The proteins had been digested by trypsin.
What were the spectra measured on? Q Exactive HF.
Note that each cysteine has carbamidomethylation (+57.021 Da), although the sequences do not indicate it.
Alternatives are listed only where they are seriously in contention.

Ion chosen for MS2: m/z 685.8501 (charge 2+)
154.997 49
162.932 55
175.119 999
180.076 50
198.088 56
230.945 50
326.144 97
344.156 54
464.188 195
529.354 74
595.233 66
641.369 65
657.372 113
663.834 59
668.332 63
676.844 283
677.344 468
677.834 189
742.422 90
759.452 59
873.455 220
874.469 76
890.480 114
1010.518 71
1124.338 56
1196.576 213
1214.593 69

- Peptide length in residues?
  11 residues in total.

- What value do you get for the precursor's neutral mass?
  Taking the proton mass 1.00728 off the m/z and then multiplying by 2 gives 1369.686 Da.

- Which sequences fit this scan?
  {"QSQHMTEVVRR": "near certain, 99%"}

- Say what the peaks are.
  m/z 175.12: y(1)
m/z 198.09: b(2)-H2O
m/z 326.14: b(3)-H2O
m/z 344.16: b(3)
m/z 464.19: b(4)-NH3
m/z 529.35: y(4)
m/z 595.23: b(5)-NH3
m/z 641.37: y(5)-NH3
m/z 676.84: precursor-H2O²⁺
m/z 677.34: precursor-NH3²⁺
m/z 742.42: y(6)-NH3
m/z 759.45: y(6)
m/z 873.46: y(7)-NH3
m/z 890.48: y(7)
m/z 1010.52: y(8)-NH3
m/z 1196.58: b(10)

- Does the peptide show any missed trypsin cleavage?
  1 skipped, after R10.

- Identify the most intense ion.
  The ion y(1) gives the peak at m/z 175.119; it corresponds to the last residue (R), charge 1+.

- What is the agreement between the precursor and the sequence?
  -2.1 ppm, based on a calculated m/z of 685.8515.